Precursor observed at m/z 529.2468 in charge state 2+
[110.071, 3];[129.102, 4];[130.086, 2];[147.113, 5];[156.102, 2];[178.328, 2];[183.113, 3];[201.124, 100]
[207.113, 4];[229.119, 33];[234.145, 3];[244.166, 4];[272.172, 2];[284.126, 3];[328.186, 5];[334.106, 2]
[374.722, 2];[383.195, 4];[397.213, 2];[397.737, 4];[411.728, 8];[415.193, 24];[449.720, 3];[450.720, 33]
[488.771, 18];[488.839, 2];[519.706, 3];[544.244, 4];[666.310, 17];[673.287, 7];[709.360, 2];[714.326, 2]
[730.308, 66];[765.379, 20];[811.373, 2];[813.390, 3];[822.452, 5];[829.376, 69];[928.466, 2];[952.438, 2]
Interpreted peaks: 147.113 y1 +K; 234.145 y2 +S; 397.213 y3 +Y; 544.244 y4 +M(ox); 673.287 y5 +E; 730.308 y6 +G; 829.376 y7 +V; 415.193 y7²⁺; 229.119 b2 +DI; 328.186 b3 +V; 129.102 y1-H2O; 130.086 y1-NH3; 666.310 y6-CH4SO; 765.379 y7-CH4SO; 811.373 y7-H2O; 383.195 y7-CH4SO²⁺; 201.124 a2; 334.106 internal-GEM(ox)
Proposed peptides: {"DIVGEM(ox)YSK": "high"}
Elemental formula: C45H72N10O17S
Calculated monoisotopic mass: 1056.4798 Da
Precursor error: -0.7 ppm
Share of listed intensity explained: 76%
Bond coverage: 7 of 8
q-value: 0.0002
Measured neutral mass: 1056.479 Da

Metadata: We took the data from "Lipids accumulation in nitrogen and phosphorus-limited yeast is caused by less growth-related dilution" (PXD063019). Species listed for the study: Yarrowia lipolytica and Rhodotorula toruloides. Sample conditions: strain: IFO0880; material: cells; method: label-free data-dependent acquisition, Orbitrap Fusion Lumos. Digestion: trypsin. Fragmentation method: HCD.